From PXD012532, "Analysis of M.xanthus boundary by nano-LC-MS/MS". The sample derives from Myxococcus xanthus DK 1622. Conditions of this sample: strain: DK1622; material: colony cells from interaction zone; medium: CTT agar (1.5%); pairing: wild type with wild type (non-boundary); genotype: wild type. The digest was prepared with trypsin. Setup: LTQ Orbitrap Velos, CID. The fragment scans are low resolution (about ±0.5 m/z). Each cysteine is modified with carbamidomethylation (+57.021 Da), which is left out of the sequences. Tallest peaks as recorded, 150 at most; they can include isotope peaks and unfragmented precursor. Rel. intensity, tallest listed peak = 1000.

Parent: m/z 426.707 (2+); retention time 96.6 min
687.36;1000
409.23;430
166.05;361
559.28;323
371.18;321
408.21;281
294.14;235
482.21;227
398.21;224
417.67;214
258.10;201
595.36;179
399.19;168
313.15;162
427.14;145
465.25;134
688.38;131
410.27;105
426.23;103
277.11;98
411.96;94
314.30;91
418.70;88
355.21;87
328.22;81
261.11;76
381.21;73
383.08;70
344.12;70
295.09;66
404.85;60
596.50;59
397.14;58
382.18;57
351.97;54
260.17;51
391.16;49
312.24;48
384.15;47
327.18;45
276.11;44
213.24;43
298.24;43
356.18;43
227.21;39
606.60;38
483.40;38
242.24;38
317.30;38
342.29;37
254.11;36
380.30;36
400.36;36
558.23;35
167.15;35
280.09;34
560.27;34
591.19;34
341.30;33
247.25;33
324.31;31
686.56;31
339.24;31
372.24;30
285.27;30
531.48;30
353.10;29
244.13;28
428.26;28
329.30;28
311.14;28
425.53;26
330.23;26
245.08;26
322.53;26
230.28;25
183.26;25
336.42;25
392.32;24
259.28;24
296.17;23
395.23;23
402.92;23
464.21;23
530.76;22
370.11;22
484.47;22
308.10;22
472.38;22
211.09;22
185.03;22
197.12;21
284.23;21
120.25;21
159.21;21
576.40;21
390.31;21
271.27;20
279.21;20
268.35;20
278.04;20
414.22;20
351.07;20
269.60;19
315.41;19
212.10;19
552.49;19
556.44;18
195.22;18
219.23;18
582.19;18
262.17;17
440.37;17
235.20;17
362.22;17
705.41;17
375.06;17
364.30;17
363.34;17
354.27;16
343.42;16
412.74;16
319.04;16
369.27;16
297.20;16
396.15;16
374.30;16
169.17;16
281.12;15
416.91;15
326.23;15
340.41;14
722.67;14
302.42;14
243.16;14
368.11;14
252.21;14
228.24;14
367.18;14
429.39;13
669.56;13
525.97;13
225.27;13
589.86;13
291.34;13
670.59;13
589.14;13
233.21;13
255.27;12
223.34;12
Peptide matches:
1. AWLGMQF [0.95]
PTMs: none
Formula: C41H57N9O9S
Theoretical neutral mass: 851.4000 Da
Intensity explained: 44%
Bond coverage: 4 of 6
From protein: TIGR04551 family protein (MXAN_5931, Q1CZV5)
Position in protein: 665-671
Taxon: Myxococcus xanthus
Fragment matches: y1 166.05; b2 258.10; y2-H2O 276.11; y2-NH3 277.11; y2 294.14; b3 371.18; b3 13C 372.24; y3-NH3 408.21; parent-H2O(2+) 417.67; y4-NH3 465.25; y4 482.21; y4 13C 483.40; b5 559.28; b5 13C 560.27; y5 595.36; y5 13C 596.50; b6 687.36; b6 13C 688.38